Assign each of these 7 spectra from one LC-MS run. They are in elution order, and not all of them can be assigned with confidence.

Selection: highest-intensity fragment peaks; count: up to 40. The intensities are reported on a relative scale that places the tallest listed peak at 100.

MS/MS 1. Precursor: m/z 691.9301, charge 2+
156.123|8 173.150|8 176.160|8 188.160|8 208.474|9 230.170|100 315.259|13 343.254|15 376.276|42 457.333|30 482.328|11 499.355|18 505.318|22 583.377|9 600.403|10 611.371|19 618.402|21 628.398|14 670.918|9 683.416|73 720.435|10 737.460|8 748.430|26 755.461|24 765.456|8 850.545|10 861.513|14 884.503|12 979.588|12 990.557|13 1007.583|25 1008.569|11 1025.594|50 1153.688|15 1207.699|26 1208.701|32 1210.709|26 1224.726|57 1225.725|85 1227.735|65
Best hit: [+229.1629]-IREHLEK[+229.1629], 0.50; [+229.1629]-LREHIEK[+229.1629], 0.50
I/L variants: identical fragment masses.
Peak assignments (top candidate):
* 230.170 = whole tag
* 315.259 = a1+
* 343.254 = b1+
* 376.276 = y1+
* 482.328 = b2-NH3+
* 499.355 = b2+
* 505.318 = y2+
* 600.403 = a3+
* 611.371 = b3-NH3+
* 618.402 = y3+
* 628.398 = b3+
* 683.416 = parent-NH3++
* 737.460 = a4+
* 748.430 = b4-NH3+
* 755.461 = y4+
* 765.456 = b4+
* 861.513 = b5-NH3+
* 884.503 = y5+
* 979.588 = a6+
* 990.557 = b6-NH3+
* 1007.583 = b6+

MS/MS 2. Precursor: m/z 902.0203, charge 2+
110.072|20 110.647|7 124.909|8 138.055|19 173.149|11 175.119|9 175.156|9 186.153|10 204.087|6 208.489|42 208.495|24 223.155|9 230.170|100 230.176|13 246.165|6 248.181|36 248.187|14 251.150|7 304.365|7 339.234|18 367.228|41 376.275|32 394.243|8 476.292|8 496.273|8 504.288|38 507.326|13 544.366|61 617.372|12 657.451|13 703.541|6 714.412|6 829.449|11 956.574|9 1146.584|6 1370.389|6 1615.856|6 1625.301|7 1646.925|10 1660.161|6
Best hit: [+229.1629]-HHIETGGGQLPAK[+229.1629], 0.99
Peak assignments:
* 110.072 = immonium H
* 230.170 = whole tag
* 339.234 = a1+
* 367.228 = b1+
* 376.275 = y1+
* 476.292 = a2+
* 504.288 = b2+
* 544.366 = y3+
* 617.372 = b3+
* 657.451 = y4+
* 829.449 = b5-H2O+
* 956.574 = y8+
* 1146.584 = b9+

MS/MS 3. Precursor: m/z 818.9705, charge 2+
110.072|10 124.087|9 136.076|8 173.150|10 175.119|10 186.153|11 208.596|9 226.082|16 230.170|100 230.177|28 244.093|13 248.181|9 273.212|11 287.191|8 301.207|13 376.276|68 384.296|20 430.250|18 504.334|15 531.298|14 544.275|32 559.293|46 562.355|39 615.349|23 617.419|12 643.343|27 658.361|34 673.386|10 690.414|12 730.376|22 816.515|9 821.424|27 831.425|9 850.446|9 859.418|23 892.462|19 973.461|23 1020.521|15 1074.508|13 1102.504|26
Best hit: [+229.1629]-AEEVYAQLQK[+229.1629], 0.99
Peak assignments:
* 136.076 = immonium Y
* 230.170 = whole tag
* 273.212 = a1+
* 301.207 = b1+
* 376.276 = y1+
* 430.250 = b2+
* 504.334 = y2+
* 531.298 = a3+
* 559.293 = b3+
* 617.419 = y3+
* 658.361 = b4+
* 816.515 = y5+
* 821.424 = b5+
* 892.462 = b6+
* 1020.521 = b7+

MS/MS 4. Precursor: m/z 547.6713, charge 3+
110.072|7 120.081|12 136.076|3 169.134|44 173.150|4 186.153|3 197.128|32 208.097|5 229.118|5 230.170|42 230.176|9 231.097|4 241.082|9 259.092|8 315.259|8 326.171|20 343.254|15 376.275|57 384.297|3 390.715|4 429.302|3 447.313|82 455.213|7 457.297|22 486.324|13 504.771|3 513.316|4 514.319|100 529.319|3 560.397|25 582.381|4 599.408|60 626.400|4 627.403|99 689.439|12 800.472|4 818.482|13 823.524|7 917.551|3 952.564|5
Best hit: [+229.1629]-INGIPVEELAK[+229.1629], 0.99
Peak assignments:
* 169.134 = int(PV-CO)
* 197.128 = int(PV)
* 229.118 = int(VE)
* 230.170 = whole tag
* 231.097 = int(EE-CO)
* 241.082 = int(EE-H2O)
* 259.092 = int(EE)
* 315.259 = a1+
* 326.171 = int(PVE)
* 343.254 = b1+
* 376.275 = y1+
* 429.302 = a2+
* 447.313 = y2+
* 455.213 = int(PVEE)
* 457.297 = b2+
* 486.324 = a3+
* 514.319 = b3+
* 560.397 = y3+
* 599.408 = a4+
* 627.403 = b4+
* 689.439 = y4+
* 800.472 = y5-H2O+
* 818.482 = y5+
* 823.524 = b6+
* 917.551 = y6+
* 952.564 = b7+

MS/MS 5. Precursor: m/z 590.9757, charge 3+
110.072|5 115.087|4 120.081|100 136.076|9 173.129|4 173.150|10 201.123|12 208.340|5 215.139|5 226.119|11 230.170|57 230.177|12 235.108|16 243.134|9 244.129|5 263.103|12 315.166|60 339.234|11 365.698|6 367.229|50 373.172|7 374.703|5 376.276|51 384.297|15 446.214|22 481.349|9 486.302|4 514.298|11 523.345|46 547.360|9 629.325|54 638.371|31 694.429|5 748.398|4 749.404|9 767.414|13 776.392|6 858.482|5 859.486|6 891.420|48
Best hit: [+229.1629]-HFDFDLEDFK[+229.1629], 0.99
Peak assignments:
* 110.072 = immonium H
* 120.081 = immonium F
* 215.139 = int(LE-CO)
* 230.170 = whole tag
* 235.108 = int(FD-CO)
* 243.134 = int(LE)
* 263.103 = int(FD)
* 315.166 = b3++
* 339.234 = a1+
* 367.229 = b1+
* 376.276 = y1+
* 446.214 = b5++
* 486.302 = a2+
* 514.298 = b2+
* 523.345 = y2+
* 629.325 = b3+
* 638.371 = y3+
* 748.398 = a4+
* 749.404 = y4-H2O+
* 767.414 = y4+
* 776.392 = b4+
* 891.420 = b5+

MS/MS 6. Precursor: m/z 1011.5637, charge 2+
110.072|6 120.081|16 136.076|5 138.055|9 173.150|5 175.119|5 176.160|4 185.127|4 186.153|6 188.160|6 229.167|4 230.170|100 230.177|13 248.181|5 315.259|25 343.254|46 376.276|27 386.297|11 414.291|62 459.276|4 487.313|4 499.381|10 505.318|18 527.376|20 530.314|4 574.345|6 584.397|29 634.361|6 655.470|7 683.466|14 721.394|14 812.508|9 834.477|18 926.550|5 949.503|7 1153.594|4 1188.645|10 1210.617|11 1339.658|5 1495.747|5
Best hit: [+229.1629]-LAIGVEGGFDLSEEK[+229.1629], 0.99
Peak assignments:
* 120.081 = immonium F
* 185.127 = int(AI)
* 230.170 = whole tag
* 315.259 = a1+
* 343.254 = b1+
* 376.276 = y1+
* 386.297 = a2+
* 414.291 = b2+
* 487.313 = y2-H2O+
* 499.381 = a3+
* 505.318 = y2+
* 527.376 = b3+
* 584.397 = b4+
* 634.361 = y3+
* 655.470 = a5+
* 683.466 = b5+
* 721.394 = y4+
* 812.508 = b6+
* 834.477 = y5+
* 926.550 = b8+
* 949.503 = y6+
* 1153.594 = y8+
* 1188.645 = b10+
* 1210.617 = y9+
* 1339.658 = y10+
* 1495.747 = y12+

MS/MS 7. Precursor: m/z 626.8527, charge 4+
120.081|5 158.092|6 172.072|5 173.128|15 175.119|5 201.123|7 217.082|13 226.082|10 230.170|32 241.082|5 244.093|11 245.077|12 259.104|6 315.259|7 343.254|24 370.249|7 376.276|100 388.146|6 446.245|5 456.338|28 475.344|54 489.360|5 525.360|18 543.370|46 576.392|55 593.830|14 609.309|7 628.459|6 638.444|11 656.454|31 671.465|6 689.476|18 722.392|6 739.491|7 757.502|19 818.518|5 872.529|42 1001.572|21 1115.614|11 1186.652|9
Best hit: [+229.1629]-LISLTDENALSGNEELTVK[+229.1629], 0.99
Peak assignments:
* 172.072 = int(GN)
* 173.128 = int(IS-CO)
* 201.123 = int(IS)
* 217.082 = int(TD)
* 226.082 = int(EN-H2O)
* 230.170 = whole tag
* 244.093 = int(EN)
* 245.077 = int(DE)
* 259.104 = int(SGN)
* 315.259 = a1+
* 343.254 = b1+
* 376.276 = y1+
* 388.146 = int(SGNE)
* 456.338 = b2+
* 475.344 = y2+
* 525.360 = b3-H2O+
* 543.370 = b3+
* 576.392 = y3+
* 628.459 = a4+
* 638.444 = b4-H2O+
* 656.454 = b4+
* 671.465 = y4-H2O+
* 689.476 = y4+
* 739.491 = b5-H2O+
* 757.502 = b5+
* 818.518 = y5+
* 872.529 = b6+
* 1001.572 = b7+
* 1115.614 = b8+
* 1186.652 = b9+

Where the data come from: The sample analysed here came from Homo sapiens. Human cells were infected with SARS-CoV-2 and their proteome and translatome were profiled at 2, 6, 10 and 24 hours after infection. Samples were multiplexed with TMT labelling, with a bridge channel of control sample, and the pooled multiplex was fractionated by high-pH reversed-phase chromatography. The proteins were cleaved with trypsin. Fragment spectra were generated by HCD and measured on Q Exactive HF.